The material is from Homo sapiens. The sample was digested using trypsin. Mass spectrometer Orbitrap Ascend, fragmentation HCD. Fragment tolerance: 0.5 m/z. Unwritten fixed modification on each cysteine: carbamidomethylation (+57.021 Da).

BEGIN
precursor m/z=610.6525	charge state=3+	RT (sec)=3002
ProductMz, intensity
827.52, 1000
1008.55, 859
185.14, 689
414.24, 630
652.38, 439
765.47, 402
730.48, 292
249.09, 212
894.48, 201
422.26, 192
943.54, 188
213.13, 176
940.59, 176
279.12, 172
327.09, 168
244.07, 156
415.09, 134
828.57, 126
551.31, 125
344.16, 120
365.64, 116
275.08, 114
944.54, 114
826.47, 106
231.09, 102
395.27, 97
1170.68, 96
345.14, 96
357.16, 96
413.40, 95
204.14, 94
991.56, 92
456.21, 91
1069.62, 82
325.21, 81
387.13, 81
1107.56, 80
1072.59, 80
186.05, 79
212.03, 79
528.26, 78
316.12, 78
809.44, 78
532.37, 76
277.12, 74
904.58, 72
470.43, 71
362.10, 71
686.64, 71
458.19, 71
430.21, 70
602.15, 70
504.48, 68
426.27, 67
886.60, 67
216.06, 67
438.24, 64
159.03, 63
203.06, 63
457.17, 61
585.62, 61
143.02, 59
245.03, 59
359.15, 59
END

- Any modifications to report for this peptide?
  Yes, list a heavy SILAC label on R17.

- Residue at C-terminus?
  Arginine, written R.

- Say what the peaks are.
  b_2 (143.02), y_1 (185.14), b_4-H2O (327.09), y_3 (395.27), y_7 2+ (414.24), b_5 (458.19), y_4 (532.37), y_6 (730.48), y_7-H2O (809.44), y_7 (827.52), y_7 M+1 (828.57), y_8 (940.59), y_9 (1069.62), y_10 (1170.68)

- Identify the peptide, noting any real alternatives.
  1) AASDIAMTELPPTHPIR(+10) - confident

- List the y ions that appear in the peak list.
  y1, y3, y4, y6, y7, y8, y9 and y10.

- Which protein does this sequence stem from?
  14-3-3 protein epsilon (YWHAE, P62258), residues 154 to 170.

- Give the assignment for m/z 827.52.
  At m/z 827.52 the ion is y_7, which denotes the last 7 residues (PPTHPIR), charge 1+.